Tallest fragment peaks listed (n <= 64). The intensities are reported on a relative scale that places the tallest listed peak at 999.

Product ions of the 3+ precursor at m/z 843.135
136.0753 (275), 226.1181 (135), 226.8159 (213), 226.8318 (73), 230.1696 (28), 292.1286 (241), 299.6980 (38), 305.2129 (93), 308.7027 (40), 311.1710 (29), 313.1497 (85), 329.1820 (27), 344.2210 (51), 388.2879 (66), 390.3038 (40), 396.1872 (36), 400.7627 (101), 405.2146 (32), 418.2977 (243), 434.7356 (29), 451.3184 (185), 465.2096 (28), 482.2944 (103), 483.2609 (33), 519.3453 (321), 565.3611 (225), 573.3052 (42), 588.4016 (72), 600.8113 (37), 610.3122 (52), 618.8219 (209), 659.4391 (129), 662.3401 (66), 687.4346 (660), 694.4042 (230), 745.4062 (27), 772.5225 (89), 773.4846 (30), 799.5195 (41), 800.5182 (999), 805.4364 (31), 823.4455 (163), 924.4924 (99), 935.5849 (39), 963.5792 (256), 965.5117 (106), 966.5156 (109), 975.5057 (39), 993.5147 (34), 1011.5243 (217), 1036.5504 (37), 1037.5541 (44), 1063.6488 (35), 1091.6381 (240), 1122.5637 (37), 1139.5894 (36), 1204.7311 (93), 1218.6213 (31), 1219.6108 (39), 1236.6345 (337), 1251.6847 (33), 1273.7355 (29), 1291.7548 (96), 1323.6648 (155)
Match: [+304.2071]-ITPAIYQISPQSTEENK[+304.2071]
Est. probability: 99%
Modifications: a TMTpro tag on the N-terminus and a TMTpro tag on K17
Elemental formula: C100[13C]14H185N23[15N]4O36
Monoisotopic mass: 2526.3827 Da
Bonds covered: 15 of 16
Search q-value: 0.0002
Source protein: Tetratricopeptide repeat protein (Bd3409, Q6MHX5)
Residues: 258-274
Species: Bdellovibrio bacteriovorus
Precursor neutral mass: 2526.383 Da
Stretches of unproven order: P3-A4
Assigned peaks: 136.08 immonium Y, 226.12 internal-PQ, 292.13 internal-YQ, 305.21 whole tag, 311.17 internal-QIS-H2O, 313.15 internal-SPQ, 329.18 internal-QIS, 390.30 a1, 405.21 internal-IYQ, 418.30 b1, 451.32 y1, 519.35 b2, 565.36 y2, 573.31 internal-PAIYQ, 588.40 a3, 610.31 y8-NH3++, 618.82 y8++, 659.44 a4, 662.34 y9++, 687.43 b4, 694.40 y3, 772.52 a5, 800.52 b5, 805.44 y4-H2O, 823.45 y4, 924.49 y5, 935.58 a6, 963.58 b6, 993.51 y6-H2O, 1011.52 y6, 1063.65 a7, 1091.64 b7, 1122.56 y7-NH3, 1139.59 y7, 1204.73 b8, 1218.62 y8-H2O, 1219.61 y8-NH3, 1236.63 y8, 1273.74 b9-H2O, 1291.75 b9, 1323.66 y9

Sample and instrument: The sample was taken from Bdellovibrio bacteriovorus HD100. Experimental condition: strain: HD100 and K-12 MG1655; material: cell pellet; genotype: wild type; medium: Ca/HEPES buffer. Proteins were digested with trypsin. Instrument used: Orbitrap Fusion Lumos.